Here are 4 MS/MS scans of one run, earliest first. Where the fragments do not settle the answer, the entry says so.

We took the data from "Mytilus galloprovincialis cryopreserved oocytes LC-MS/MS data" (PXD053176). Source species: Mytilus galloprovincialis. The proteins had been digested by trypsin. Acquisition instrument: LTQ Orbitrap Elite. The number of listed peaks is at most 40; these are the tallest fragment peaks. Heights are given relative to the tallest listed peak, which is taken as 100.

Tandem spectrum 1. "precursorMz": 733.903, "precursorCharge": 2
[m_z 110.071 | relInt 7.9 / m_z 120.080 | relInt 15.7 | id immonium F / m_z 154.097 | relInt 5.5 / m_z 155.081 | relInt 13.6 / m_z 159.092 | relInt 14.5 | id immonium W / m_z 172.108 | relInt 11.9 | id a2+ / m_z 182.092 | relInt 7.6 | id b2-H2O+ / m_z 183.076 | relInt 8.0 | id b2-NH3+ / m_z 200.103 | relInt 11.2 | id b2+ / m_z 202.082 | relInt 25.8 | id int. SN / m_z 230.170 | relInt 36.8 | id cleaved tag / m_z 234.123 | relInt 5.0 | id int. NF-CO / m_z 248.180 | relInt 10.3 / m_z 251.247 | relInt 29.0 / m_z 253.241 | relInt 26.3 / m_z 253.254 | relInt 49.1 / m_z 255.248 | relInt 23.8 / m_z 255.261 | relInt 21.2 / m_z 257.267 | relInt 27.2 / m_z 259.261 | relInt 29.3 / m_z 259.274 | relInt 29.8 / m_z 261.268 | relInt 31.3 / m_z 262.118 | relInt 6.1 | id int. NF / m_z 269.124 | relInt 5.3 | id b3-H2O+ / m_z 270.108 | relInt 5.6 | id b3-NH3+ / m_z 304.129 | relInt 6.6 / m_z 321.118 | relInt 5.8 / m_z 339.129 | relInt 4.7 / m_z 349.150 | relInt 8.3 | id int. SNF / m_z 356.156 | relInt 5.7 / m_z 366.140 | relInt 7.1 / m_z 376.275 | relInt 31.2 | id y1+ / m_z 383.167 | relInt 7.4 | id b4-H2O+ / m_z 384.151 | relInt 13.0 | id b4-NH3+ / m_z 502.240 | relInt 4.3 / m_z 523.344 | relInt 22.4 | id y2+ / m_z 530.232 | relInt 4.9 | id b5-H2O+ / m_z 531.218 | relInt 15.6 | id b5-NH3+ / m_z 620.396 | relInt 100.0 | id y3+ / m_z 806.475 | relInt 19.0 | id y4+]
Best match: QASNFLWPFK(+229.16)
P(correct): 99%
PTMs: a TMT 6/10/11-plex tag on K10
Chemical formula: C69[13C]4H104N15[15N]O16
Monoisotopic mass: 1465.7921 Da
Backbone bonds with an ion: 5 of 9

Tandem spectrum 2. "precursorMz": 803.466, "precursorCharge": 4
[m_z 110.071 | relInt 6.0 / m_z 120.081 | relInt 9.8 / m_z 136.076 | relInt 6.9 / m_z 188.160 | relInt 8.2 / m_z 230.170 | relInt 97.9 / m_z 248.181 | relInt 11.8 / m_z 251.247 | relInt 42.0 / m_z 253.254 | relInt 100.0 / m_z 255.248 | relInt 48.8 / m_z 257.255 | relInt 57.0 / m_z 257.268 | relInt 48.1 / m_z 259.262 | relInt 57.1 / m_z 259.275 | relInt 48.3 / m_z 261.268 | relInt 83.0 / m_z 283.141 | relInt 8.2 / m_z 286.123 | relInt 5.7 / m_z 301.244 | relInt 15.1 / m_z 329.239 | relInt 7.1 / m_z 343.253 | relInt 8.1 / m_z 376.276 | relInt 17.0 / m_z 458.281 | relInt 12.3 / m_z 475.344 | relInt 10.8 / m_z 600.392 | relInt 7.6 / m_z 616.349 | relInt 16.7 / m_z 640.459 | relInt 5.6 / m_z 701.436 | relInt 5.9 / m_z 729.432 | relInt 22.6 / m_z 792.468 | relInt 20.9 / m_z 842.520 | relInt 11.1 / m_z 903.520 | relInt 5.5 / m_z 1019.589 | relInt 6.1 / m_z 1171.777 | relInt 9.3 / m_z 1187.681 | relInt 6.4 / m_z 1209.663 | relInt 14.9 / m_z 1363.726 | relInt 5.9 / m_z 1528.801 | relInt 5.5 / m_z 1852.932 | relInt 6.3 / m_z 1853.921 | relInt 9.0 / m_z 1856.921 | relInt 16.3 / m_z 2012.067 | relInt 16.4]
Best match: none found

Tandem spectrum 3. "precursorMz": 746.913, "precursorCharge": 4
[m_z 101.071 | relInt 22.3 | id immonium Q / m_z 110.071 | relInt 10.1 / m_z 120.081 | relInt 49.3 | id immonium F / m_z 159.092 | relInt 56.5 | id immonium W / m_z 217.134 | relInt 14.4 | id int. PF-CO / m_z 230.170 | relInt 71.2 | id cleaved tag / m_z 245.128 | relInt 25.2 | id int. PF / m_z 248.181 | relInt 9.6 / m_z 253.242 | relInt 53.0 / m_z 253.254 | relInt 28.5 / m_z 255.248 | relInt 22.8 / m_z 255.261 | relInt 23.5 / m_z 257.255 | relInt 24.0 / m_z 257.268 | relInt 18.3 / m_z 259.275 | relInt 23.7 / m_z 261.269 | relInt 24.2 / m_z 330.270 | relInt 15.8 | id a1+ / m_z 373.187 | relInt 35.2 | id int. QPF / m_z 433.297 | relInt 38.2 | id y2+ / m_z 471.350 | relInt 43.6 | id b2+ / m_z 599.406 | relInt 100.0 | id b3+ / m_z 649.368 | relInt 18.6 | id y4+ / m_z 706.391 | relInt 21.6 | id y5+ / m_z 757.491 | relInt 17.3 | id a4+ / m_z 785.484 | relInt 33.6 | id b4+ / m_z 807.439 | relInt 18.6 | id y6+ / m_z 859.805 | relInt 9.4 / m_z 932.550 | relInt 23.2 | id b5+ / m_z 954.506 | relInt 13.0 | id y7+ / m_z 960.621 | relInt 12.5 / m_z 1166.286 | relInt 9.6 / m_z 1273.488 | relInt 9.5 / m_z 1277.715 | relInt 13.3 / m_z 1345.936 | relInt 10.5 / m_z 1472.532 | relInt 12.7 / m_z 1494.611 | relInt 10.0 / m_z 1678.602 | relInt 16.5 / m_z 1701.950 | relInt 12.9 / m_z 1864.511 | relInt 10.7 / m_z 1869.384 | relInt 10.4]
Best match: K(+229.16)IQWFLSQPFQVAEVFTGSEGK(+229.16)
P(correct): 90%
PTMs: a TMT 6/10/11-plex tag on K1 and a TMT 6/10/11-plex tag on K22
Chemical formula: C135[13C]8H216N30[15N]2O37
Monoisotopic mass: 2983.6213 Da
Backbone bonds with an ion: 9 of 21

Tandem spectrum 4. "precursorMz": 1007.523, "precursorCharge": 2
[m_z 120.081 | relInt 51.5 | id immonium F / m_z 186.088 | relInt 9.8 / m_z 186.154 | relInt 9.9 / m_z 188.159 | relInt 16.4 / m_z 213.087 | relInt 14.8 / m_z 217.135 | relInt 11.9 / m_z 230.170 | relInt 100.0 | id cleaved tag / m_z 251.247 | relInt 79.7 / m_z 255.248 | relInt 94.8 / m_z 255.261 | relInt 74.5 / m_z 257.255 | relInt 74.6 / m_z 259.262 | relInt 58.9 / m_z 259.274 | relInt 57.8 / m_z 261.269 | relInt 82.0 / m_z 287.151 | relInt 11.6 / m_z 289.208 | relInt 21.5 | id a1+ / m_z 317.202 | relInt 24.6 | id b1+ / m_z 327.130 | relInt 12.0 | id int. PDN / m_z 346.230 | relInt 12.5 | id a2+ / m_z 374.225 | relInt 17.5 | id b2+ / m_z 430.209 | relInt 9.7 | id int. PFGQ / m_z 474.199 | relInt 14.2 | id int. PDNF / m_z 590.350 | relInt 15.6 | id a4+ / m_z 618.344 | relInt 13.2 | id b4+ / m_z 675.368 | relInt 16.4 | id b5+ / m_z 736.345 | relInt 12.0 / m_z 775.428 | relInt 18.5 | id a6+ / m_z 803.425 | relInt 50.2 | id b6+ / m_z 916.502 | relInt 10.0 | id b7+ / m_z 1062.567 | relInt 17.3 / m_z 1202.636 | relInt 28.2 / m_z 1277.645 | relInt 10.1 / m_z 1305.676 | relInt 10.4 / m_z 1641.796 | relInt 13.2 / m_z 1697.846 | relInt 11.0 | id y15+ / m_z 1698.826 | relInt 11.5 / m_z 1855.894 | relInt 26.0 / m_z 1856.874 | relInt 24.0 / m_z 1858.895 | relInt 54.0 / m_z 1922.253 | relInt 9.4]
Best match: (+229.16)-SGPFGQLFRPDNFVFG
P(correct): 40%
Could also be: (+229.16)-SGPFGQIFRPDNFVFG 40%
Mass alone cannot separate the I and L versions.